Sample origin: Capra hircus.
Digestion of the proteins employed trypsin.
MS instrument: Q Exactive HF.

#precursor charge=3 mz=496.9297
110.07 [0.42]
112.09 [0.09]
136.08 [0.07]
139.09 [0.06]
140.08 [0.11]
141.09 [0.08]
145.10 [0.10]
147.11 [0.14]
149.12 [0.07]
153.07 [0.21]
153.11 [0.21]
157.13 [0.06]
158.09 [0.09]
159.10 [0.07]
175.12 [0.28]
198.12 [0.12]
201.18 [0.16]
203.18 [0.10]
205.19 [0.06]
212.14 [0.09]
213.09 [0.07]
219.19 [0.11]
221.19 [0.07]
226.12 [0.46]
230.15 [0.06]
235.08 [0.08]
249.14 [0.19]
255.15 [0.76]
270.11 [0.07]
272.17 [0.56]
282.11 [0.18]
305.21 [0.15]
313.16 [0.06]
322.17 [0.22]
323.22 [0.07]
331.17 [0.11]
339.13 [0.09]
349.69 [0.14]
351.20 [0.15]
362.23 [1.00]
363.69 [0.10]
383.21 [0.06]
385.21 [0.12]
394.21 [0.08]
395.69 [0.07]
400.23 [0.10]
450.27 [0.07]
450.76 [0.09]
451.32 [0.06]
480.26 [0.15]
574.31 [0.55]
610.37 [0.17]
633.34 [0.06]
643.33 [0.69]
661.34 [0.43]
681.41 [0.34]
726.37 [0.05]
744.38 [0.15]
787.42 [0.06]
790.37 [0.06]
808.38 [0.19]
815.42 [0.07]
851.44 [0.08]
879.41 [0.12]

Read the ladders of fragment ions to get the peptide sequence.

From precursor m/z 496.9297 and charge 3+, the neutral mass comes to 1487.767 Da.

Take water plus a proton (19.018) as the start and read the y series from the C-terminus:
y1 175.12: +156.10 = R
y2 272.17: +97.05 = P
y3 400.23: +128.06 = Q
y5 610.37: +210.14 = maybe L/I + P; order not shown
y6 681.41: +71.04 = A
Last y -> MH+ (whole peptide): 807.36 = a gap that this step does not resolve

In the b series, reading runs from the N-terminus and begins at a proton (1.007):
b1 362.23: +361.22 = G with the terminal +304.21
b3 574.31: +212.08 = maybe D + P; order not shown
b4 661.34: +87.03 = S
b5 808.38: +147.04 = M(+15.99)
b6 879.41: +71.03 = A

Partial sequence: (itraq8)-G[212.08]SM(ox)A[210.14]QPR.

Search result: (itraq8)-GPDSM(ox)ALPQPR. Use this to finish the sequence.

PD weighs 212.080, for the gap of 212.08.
LP weighs 210.137, for the gap of 210.14.
Total: 1487.771 Da calculated, 1487.767 Da from the precursor.

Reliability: 0.99
What each peak is:
175.12  y_1
272.17  y_2
400.23  y_3
249.14  y_4 2+
610.37  y_5
681.41  y_6
362.23  b_1
574.31  b_3
661.34  b_4
808.38  b_5
879.41  b_6
158.09  y_1-NH3
255.15  y_2-NH3
383.21  y_3-NH3
480.26  y_4-NH3
643.33  b_4-H2O
744.38  b_5-CH4SO
790.37  b_5-H2O
815.42  b_6-CH4SO
198.12  int. PQ-CO
213.09  int. PD
226.12  int. PQ
235.08  int. SM(ox)
112.09  imm(R-NH3)